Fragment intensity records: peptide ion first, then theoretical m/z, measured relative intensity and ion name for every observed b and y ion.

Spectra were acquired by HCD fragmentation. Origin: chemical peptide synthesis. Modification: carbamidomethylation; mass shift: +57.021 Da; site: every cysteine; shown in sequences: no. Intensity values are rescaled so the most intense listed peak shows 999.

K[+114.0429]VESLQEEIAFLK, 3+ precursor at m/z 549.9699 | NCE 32
x=1057.516 y=100 = b_8
x=977.530 y=150 = y_8
x=928.473 y=140 = b_7
x=849.472 y=999 = y_7
x=799.431 y=270 = b_6
x=720.429 y=599 = y_6
x=703.382 y=30 = y_12²⁺
x=671.372 y=979 = b_5
x=591.386 y=629 = y_5
x=558.288 y=919 = b_4
x=529.262 y=20 = b_8²⁺
x=489.269 y=30 = y_8²⁺
x=478.302 y=819 = y_4
x=471.256 y=290 = b_3
x=464.740 y=50 = b_7²⁺
x=407.265 y=460 = y_3
x=400.219 y=40 = b_6²⁺
x=342.214 y=180 = b_2
x=336.190 y=60 = b_5²⁺
x=296.197 y=40 = y_5²⁺
x=279.648 y=40 = b_4²⁺
x=260.197 y=330 = y_2
x=204.136 y=40 = y_3²⁺
x=147.113 y=250 = y_1

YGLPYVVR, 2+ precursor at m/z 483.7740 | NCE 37
x=803.477 y=170 = y_7
x=746.456 y=40 = y_6
x=633.372 y=999 = y_5
x=536.319 y=290 = y_4
x=373.256 y=160 = y_3
x=317.190 y=160 = y_5²⁺
x=274.187 y=40 = y_2
x=221.092 y=280 = b_2
x=175.119 y=140 = y_1

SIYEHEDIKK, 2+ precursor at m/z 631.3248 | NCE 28
x=1115.537 y=280 = b_9
x=1061.526 y=849 = y_8
x=987.442 y=350 = b_8
x=898.463 y=340 = y_7
x=874.358 y=599 = b_7
x=769.420 y=360 = y_6
x=531.267 y=999 = y_8²⁺
x=503.319 y=130 = y_4
x=388.292 y=160 = y_3
x=275.208 y=290 = y_2
x=201.123 y=350 = b_2
x=147.113 y=420 = y_1

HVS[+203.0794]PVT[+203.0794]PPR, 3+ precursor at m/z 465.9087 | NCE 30
x=869.473 y=60 = y_6
x=369.224 y=110 = y_3
x=237.135 y=999 = b_2
x=175.119 y=20 = y_1

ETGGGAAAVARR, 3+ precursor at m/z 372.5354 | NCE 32
x=643.400 y=50 = y_6
x=572.363 y=60 = y_5
x=501.326 y=40 = y_4
x=493.778 y=80 = y_11²⁺
x=443.254 y=999 = y_10²⁺
x=414.744 y=410 = y_9²⁺
x=402.257 y=40 = y_3
x=386.233 y=400 = y_8²⁺
x=357.722 y=210 = y_7²⁺
x=322.204 y=290 = y_6²⁺
x=286.685 y=80 = y_5²⁺
x=251.166 y=20 = y_4²⁺
x=231.098 y=10 = b_2
x=175.119 y=320 = y_1

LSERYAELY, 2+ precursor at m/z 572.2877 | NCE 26
x=1030.484 y=80 = y_8
x=962.494 y=759 = b_8
x=943.452 y=70 = y_7
x=849.410 y=999 = b_7
x=814.409 y=10 = y_6
x=720.367 y=110 = b_6
x=649.330 y=30 = b_5
x=486.267 y=30 = b_4
x=481.751 y=90 = b_8²⁺
x=425.209 y=160 = b_7²⁺
x=424.208 y=10 = y_3
x=360.687 y=10 = b_6²⁺
x=295.165 y=230 = y_2
x=201.123 y=30 = b_2
x=182.081 y=539 = y_1

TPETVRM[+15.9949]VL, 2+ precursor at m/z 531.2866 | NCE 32
x=960.518 y=140 = y_8
x=863.466 y=629 = y_7
x=831.403 y=60 = b_7
x=734.423 y=619 = y_6
x=684.367 y=40 = b_6
x=633.375 y=160 = y_5
x=534.307 y=130 = y_4
x=480.763 y=999 = y_8²⁺
x=465.739 y=80 = b_8²⁺
x=432.236 y=10 = y_7²⁺
x=429.198 y=50 = b_4
x=416.205 y=240 = b_7²⁺
x=378.206 y=10 = y_3
x=342.687 y=40 = b_6²⁺
x=328.150 y=150 = b_3
x=231.170 y=30 = y_2
x=199.108 y=470 = b_2
x=132.102 y=170 = y_1

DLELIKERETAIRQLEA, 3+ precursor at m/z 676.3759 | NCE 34
x=1298.695 y=10 = b_11
x=1030.553 y=40 = y_9
x=969.536 y=20 = b_16²⁺
x=956.547 y=20 = y_16²⁺
x=905.015 y=30 = b_15²⁺
x=901.510 y=120 = y_8
x=900.005 y=979 = y_15²⁺
x=841.467 y=40 = b_7
x=835.483 y=979 = y_14²⁺
x=800.462 y=100 = y_7
x=784.444 y=40 = b_13²⁺
x=778.941 y=999 = y_13²⁺
x=729.425 y=40 = y_6
x=722.399 y=849 = y_12²⁺
x=658.352 y=250 = y_11²⁺
x=649.851 y=20 = b_11²⁺
x=616.341 y=40 = y_5
x=614.333 y=20 = b_10²⁺
x=593.831 y=150 = y_10²⁺
x=584.329 y=10 = b_5
x=563.809 y=20 = b_9²⁺
x=499.287 y=20 = b_8²⁺
x=471.245 y=120 = b_4
x=358.161 y=589 = b_3
x=229.118 y=709 = b_2

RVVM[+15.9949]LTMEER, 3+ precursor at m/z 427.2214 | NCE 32
x=778.376 y=140 = y_6
x=716.412 y=20 = b_6
x=665.292 y=500 = y_5
x=615.365 y=190 = b_5
x=564.245 y=849 = y_4
x=502.281 y=669 = b_4
x=433.204 y=370 = y_3
x=358.710 y=150 = b_6²⁺
x=355.245 y=999 = b_3
x=304.162 y=410 = y_2
x=256.177 y=130 = b_2
x=251.644 y=230 = b_4²⁺
x=175.119 y=360 = y_1

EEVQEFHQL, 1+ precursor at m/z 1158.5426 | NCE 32
x=1029.500 y=30 = y_8
x=1027.448 y=350 = b_8
x=900.457 y=100 = y_7
x=899.389 y=539 = b_7
x=801.389 y=60 = y_6
x=762.330 y=220 = b_6
x=673.330 y=140 = y_5
x=615.262 y=360 = b_5
x=544.288 y=310 = y_4
x=486.219 y=140 = b_4
x=397.219 y=999 = y_3
x=358.161 y=90 = b_3
x=260.160 y=150 = y_2
x=259.092 y=190 = b_2

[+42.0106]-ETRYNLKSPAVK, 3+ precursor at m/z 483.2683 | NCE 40
x=1034.526 y=80 = b_8
x=947.495 y=290 = b_7
x=819.400 y=410 = b_6
x=706.315 y=999 = b_5
x=638.872 y=40 = y_11²⁺
x=629.398 y=110 = y_6
x=592.273 y=240 = b_4
x=566.293 y=60 = b_9²⁺
x=517.767 y=330 = b_8²⁺
x=501.303 y=380 = y_5
x=474.251 y=40 = b_7²⁺
x=429.209 y=440 = b_3
x=414.271 y=450 = y_4
x=317.218 y=200 = y_3
x=315.203 y=40 = y_6²⁺
x=273.108 y=30 = b_2
x=246.181 y=599 = y_2
x=207.639 y=60 = y_4²⁺
x=147.113 y=989 = y_1

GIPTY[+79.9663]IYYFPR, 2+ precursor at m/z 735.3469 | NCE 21
x=1299.581 y=20 = y_9
x=745.367 y=10 = y_5
x=650.294 y=999 = y_9²⁺
x=419.240 y=20 = y_3

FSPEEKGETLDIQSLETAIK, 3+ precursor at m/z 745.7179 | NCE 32
x=1517.806 y=70 = y_14
x=1346.647 y=30 = b_12
x=1331.742 y=30 = y_12
x=1233.563 y=220 = b_11
x=1230.694 y=40 = y_11
x=1117.610 y=210 = y_10
x=1044.539 y=40 = y_19²⁺
x=1005.452 y=70 = b_9
x=1002.583 y=220 = y_9
x=1001.023 y=390 = y_18²⁺
x=952.497 y=30 = y_17²⁺
x=904.405 y=40 = b_8
x=902.436 y=50 = b_16²⁺
x=889.499 y=619 = y_8
x=887.975 y=50 = y_16²⁺
x=823.454 y=70 = y_15²⁺
x=761.440 y=999 = y_7
x=674.408 y=230 = y_6
x=617.285 y=80 = b_11²⁺
x=590.246 y=20 = b_5
x=561.324 y=240 = y_5
x=501.795 y=20 = y_9²⁺
x=445.253 y=40 = y_8²⁺
x=432.282 y=250 = y_4
x=331.234 y=110 = y_3
x=260.197 y=140 = y_2
x=235.108 y=370 = b_2
x=147.113 y=210 = y_1

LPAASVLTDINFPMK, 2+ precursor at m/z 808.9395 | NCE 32
x=1503.788 y=30 = y_14
x=1406.735 y=340 = y_13
x=1335.698 y=340 = y_12
x=1264.661 y=569 = y_11
x=1242.673 y=30 = b_12
x=1177.629 y=380 = y_10
x=1095.604 y=40 = b_11
x=1078.560 y=999 = y_9
x=981.562 y=30 = b_10
x=965.476 y=729 = y_8
x=868.477 y=130 = b_9
x=864.428 y=290 = y_7
x=752.397 y=350 = y_14²⁺
x=749.401 y=340 = y_6
x=652.403 y=40 = b_7
x=636.317 y=300 = y_5
x=539.319 y=310 = b_6
x=522.274 y=330 = y_4
x=440.250 y=190 = b_5
x=375.206 y=979 = y_3
x=353.218 y=320 = b_4
x=282.181 y=490 = b_3
x=278.153 y=80 = y_2
x=211.144 y=430 = b_2
x=147.113 y=170 = y_1